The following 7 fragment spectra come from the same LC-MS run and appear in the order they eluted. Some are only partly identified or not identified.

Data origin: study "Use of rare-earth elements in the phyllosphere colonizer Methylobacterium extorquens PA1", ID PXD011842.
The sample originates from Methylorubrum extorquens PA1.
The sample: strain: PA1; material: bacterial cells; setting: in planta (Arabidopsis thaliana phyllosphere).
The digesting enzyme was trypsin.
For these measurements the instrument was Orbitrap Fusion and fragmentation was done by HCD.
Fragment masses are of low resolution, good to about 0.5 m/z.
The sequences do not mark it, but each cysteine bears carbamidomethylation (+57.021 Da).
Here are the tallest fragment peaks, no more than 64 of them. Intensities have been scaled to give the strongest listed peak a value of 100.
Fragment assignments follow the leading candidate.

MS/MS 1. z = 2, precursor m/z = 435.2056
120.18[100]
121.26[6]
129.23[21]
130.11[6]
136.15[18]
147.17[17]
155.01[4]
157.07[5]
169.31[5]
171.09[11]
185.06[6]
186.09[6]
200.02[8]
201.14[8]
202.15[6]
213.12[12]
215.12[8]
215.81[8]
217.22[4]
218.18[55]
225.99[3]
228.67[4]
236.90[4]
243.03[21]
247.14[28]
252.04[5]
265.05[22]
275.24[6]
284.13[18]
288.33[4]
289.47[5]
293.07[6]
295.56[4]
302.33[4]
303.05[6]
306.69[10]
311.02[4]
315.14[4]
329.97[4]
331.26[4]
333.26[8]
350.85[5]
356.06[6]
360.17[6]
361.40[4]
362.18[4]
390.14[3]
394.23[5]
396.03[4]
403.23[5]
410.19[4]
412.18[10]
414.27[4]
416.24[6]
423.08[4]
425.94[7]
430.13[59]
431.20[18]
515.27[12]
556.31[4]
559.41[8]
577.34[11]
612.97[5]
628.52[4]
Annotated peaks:
* 120.18 = imm F
* 129.23 = y1-H2O
* 136.15 = imm Y
* 147.17 = y1
* 218.18 = y2
* 265.05 = a2
* 293.07 = b2
* 333.26 = y3
* 412.18 = a3
* 430.13 = y4
* 431.20 = y4 13C
* 559.41 = y5-H2O
* 577.34 = y5
Proposed peptide: EYFPDAK
Reliability: 0.80

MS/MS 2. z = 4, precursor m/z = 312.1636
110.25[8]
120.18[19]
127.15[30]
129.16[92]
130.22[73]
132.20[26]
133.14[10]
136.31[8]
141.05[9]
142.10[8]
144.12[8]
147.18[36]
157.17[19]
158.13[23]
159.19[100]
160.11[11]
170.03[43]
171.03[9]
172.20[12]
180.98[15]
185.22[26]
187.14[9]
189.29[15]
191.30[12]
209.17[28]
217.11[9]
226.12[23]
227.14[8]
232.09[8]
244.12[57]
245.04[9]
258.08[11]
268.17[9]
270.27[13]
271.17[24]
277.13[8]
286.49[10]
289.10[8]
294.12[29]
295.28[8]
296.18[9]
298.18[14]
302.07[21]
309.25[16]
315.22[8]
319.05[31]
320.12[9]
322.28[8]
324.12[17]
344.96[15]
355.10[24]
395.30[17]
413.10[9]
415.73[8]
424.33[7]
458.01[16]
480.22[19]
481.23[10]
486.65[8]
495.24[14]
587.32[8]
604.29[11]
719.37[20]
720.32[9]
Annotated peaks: none
Proposed peptide: not identified

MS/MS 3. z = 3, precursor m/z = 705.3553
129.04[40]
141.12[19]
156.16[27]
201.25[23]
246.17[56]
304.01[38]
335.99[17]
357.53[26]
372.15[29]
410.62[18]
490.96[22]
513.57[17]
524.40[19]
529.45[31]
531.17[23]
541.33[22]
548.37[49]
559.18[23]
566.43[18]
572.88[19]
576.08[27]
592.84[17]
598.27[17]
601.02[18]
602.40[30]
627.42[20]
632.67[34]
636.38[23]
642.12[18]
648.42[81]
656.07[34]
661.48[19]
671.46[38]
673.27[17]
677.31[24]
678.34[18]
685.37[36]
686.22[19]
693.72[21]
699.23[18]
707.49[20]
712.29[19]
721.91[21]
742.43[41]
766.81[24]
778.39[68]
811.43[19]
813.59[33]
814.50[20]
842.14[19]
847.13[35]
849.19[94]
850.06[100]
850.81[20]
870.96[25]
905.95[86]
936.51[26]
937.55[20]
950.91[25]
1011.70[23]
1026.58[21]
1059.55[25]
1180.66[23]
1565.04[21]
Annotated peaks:
* 304.01 = y2
* 531.17 = y4 or b10++
* 559.18 = b11++
* 632.67 = b12++
* 813.59 = y14++
* 849.19 = b16++
* 905.95 = b17++
Proposed peptide: AVYPGFLQLAGFMGMNLER
Reliability: 0.25
Next best: PDYTAAQAATAQPEGLPASVR (prob. 0.10)

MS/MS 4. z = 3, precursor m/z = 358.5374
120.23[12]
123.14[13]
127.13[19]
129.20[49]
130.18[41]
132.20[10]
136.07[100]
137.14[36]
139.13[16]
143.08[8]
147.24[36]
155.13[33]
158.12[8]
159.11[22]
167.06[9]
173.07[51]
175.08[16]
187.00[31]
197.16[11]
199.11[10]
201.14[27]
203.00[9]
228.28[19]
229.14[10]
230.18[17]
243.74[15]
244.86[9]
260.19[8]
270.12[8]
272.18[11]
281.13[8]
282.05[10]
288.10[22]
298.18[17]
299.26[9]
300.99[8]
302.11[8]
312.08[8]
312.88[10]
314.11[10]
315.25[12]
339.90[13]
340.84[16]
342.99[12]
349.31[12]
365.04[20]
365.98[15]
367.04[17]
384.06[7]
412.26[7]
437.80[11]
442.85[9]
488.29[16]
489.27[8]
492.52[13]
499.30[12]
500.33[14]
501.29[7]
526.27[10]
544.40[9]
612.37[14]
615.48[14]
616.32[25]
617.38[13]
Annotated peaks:
* 129.20 = y1-H2O
* 147.24 = y1
* 159.11 = imm W
* 173.07 = a2
* 201.14 = b2
* 260.19 = y2
* 272.18 = b3
* 488.29 = y4
* 616.32 = y5
* 617.38 = y5 13C
Proposed peptide: AEAWKDIIK
Reliability: 0.90
Formula: C50H80N12O14 | Calculated mass: 1072.5917 Da | Error: -1.2 ppm | Bonds covered: 6 of 8

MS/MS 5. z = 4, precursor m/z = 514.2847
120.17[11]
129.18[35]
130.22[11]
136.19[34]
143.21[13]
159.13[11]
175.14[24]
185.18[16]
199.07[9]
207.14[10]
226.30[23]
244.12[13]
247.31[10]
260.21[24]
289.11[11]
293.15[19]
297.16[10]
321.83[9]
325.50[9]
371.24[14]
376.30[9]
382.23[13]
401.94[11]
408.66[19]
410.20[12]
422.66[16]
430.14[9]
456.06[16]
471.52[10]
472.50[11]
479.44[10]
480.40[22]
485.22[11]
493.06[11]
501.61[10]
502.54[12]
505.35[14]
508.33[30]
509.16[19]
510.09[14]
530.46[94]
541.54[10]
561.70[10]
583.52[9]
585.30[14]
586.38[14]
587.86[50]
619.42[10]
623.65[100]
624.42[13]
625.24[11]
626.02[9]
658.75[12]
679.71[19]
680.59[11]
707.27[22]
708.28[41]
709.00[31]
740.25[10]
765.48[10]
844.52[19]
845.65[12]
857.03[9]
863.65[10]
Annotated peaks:
* 159.13 = imm W
* 175.14 = y1
* 297.16 = b3-NH3
* 371.24 = y3-NH3
* 485.22 = y4-H2O
* 508.33 = b5-H2O
* 530.46 = y9++
* 587.86 = y10++
* 623.65 = y11++
* 708.28 = y13++
Proposed peptide: QGKLVLGIADGWLEADGRR
Reliability: 0.99
Formula: C90H148N28O27 | Calculated mass: 2053.1069 Da | Error: +1.4 ppm | Bonds covered: 5 of 18

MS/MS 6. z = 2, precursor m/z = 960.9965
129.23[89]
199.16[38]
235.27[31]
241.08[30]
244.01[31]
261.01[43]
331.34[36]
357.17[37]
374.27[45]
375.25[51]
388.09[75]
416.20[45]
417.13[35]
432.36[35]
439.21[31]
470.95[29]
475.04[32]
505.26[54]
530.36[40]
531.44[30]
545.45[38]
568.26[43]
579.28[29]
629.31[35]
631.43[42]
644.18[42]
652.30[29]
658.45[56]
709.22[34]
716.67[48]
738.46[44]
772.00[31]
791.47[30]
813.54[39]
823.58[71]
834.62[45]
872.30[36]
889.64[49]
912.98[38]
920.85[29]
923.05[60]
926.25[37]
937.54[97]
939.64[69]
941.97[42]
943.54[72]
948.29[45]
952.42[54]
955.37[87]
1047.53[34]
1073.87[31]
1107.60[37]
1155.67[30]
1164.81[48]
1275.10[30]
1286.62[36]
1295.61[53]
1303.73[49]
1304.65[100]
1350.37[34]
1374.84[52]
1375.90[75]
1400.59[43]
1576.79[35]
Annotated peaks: none
Proposed peptide: no peptide assigned

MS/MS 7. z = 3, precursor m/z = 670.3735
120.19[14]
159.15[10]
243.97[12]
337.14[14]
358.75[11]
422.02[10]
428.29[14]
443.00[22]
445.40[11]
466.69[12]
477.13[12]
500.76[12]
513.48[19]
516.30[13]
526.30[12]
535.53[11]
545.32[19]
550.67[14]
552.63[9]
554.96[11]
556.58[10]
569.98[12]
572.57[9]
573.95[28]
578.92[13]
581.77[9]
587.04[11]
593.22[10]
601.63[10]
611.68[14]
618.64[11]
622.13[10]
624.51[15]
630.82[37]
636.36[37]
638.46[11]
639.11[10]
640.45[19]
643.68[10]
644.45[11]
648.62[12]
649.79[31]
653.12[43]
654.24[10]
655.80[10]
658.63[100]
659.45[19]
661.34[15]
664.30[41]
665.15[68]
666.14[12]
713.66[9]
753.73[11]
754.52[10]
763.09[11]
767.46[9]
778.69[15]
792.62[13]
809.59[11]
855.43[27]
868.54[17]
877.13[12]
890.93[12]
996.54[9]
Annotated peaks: none
Proposed peptide: none found